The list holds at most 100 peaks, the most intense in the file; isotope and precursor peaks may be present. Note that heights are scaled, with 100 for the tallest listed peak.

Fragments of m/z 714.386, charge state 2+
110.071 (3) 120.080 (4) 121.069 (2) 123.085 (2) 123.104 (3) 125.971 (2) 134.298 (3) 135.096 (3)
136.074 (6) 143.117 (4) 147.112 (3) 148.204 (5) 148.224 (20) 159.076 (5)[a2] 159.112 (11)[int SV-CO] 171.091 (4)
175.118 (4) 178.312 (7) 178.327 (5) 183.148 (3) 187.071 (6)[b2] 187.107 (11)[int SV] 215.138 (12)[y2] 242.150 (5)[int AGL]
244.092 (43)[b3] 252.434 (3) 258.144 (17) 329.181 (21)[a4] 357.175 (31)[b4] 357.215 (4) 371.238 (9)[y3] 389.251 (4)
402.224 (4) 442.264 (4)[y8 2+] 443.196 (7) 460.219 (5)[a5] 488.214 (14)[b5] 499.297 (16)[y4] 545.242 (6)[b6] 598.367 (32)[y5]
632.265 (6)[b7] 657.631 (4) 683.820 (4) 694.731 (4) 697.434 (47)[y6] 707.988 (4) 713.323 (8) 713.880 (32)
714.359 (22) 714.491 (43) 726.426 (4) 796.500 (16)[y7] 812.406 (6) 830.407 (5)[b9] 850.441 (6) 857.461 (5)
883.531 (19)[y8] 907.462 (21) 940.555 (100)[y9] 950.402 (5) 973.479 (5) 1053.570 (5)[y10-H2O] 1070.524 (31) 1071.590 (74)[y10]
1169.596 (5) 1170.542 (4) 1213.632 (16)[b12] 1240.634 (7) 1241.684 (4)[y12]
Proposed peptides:
#1 DAGLMGSVVVQRPV, very strong, 99%
Modifications: none | Elemental formula: C61H106N18O19S | Intensity explained: 60% | Order taken from the database: D1-A2, P13-V14

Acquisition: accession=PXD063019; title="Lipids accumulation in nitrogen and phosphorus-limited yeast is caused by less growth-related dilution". Species in the dataset: Yarrowia lipolytica and Rhodotorula toruloides. Sample details: strain: IFO0880; material: cells; method: label-free data-dependent acquisition, Orbitrap Fusion Lumos. Digestion enzyme: trypsin. The data were collected using HCD fragmentation.